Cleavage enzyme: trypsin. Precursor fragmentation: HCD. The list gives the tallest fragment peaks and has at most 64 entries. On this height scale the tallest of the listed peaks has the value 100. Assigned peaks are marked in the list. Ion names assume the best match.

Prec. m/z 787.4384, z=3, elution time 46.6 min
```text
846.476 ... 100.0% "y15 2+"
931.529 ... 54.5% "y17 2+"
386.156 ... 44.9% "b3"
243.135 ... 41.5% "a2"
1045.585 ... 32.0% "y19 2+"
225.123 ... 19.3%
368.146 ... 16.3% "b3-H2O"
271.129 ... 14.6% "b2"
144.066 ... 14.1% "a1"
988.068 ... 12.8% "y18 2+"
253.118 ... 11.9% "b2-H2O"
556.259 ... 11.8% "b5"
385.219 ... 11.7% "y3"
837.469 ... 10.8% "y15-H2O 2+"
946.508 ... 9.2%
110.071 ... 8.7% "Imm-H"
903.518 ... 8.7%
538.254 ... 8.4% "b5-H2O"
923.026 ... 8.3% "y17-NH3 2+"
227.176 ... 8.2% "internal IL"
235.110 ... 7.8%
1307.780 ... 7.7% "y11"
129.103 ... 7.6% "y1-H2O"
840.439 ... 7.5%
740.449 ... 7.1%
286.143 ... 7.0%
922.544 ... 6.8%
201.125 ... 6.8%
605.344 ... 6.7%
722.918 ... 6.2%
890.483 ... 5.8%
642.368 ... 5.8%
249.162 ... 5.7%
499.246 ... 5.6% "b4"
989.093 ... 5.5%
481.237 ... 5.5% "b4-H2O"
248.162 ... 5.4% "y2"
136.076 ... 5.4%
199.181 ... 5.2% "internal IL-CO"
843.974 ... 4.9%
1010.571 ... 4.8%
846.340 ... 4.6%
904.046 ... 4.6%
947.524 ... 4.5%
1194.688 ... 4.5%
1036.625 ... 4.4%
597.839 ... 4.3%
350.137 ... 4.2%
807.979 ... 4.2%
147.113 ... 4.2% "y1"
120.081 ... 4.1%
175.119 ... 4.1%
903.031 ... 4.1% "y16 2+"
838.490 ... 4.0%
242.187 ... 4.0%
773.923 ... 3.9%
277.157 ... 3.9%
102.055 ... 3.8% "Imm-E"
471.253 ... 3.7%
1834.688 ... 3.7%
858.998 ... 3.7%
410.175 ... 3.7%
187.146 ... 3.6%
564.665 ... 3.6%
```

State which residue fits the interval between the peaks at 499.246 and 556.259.
The gap is 57.013, which matches glycine (G), residue mass 57.021.

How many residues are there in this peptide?
Length: 21 residues.

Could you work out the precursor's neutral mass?
Subtract 1.00728 from the m/z and multiply the result by 3: 2359.293 Da.

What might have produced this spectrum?
[Acetyl]-EVDIGIPDATGRLEILQIHTK
Confidence: 0.90